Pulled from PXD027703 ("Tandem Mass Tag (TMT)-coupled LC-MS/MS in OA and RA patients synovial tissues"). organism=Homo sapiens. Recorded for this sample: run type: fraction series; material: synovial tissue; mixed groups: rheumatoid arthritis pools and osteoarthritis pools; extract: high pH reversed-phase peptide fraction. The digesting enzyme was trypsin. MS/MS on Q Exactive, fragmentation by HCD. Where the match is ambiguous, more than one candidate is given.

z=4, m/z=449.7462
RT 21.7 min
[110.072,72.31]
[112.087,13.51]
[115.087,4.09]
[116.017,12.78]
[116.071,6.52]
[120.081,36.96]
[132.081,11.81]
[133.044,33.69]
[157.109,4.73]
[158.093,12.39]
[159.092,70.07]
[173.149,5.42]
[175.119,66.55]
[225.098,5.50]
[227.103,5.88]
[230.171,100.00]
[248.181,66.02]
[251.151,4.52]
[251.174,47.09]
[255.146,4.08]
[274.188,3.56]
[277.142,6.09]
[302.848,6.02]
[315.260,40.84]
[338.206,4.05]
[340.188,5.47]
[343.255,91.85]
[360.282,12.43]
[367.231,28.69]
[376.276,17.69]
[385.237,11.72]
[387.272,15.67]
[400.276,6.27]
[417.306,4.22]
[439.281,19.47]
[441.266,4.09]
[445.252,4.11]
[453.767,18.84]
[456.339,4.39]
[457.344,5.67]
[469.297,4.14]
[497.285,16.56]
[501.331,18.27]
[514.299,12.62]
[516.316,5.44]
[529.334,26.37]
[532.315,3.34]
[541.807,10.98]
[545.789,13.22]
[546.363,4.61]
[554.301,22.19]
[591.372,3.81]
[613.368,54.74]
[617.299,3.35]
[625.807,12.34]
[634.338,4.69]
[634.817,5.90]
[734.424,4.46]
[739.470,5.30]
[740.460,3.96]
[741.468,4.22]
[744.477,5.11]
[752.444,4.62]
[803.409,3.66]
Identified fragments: y1 at 175.119 | y2 at 274.188 | y3 at 387.272 | y4 at 516.316 | y5 at 613.368 | y6^2 at 385.237 | y7^2 at 453.767 | y7^3 at 302.848 | y8^2 at 497.285 | y9^2 at 554.301 | b1 at 343.255 | b2 at 529.334 | b4 at 803.409 | y1-H2O at 157.109 | y1-NH3 at 158.093 | y6-NH3 at 752.444 | y7-NH3^2 at 445.252 | y9-NH3^2 at 545.789 | y10-NH3^2 at 625.807 | a1 at 315.260 | SH internal at 225.098 | PE internal at 227.103 | PEL internal at 340.188 | immonium H at 110.072 | immonium R-NH3 at 112.087 | immonium C(cam) at 133.044 | immonium W at 159.092 | cleaved tag at 230.171
Peptide call: [+229.1629]-LWC[+57.0215]NSHRPELVR
Chance of being right: 99%
Modifications: a TMT 6/10/11-plex tag on the N-terminus and carbamidomethylation on C3; Molecular formula: C76[13C]4H127N24[15N]O20S; Explained intensity: 65%; Backbone bonds with an ion: 11 of 11; Source protein: Aldo-keto reductase family 1 member C1 (AKR1C1, Q04828); Position in protein: 85-96; Residues the ladder does not order: none